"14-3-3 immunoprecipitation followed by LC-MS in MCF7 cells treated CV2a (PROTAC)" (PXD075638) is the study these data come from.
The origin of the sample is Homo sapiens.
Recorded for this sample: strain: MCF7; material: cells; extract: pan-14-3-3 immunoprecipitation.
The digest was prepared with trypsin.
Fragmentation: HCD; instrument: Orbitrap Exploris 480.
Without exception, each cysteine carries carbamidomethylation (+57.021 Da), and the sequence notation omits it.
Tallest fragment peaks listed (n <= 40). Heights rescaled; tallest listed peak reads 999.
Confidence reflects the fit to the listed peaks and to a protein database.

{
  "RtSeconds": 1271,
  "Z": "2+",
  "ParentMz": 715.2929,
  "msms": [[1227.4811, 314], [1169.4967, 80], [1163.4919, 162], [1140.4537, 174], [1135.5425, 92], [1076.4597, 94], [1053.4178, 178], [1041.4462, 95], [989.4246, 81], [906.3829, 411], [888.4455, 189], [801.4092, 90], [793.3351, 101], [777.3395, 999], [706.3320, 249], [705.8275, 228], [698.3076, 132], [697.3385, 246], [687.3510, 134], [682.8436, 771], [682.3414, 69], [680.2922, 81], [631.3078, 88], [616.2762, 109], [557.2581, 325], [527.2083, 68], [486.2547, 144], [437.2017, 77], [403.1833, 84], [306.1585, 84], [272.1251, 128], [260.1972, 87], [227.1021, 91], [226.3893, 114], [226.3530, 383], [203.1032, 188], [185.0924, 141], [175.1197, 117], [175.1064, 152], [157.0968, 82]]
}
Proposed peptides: {"TTSSM(+15.99)EPNEMMR": "99%"}
Formula: C54H92N16O23S3; Calculated monoisotopic mass: 1428.5683 Da; Precursor error: +2.0 ppm; Explained intensity: 48%; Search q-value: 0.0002; From protein: Serine/threonine-protein kinase MARK2 (MARK2, Q7KZI7); Protein's organism: Homo sapiens; Precursor neutral mass: 1428.571 Da; Order taken from the database: N8-E9
Annotated peaks:
y1: 175.1197
y2: 306.1585
y3: 437.2017
y5: 680.2922
y6: 777.3395
y7: 906.3829
y8: 1053.4178
y8^2: 527.2083
y9: 1140.4537
y10: 1227.4811
b2: 203.1032
y8-CH4SO: 989.4246
y9-CH4SO: 1076.4597
y10-CH4SO: 1163.4919
b2-H2O: 185.0924
b3-H2O: 272.1251
a2: 175.1064
EP internal: 227.1021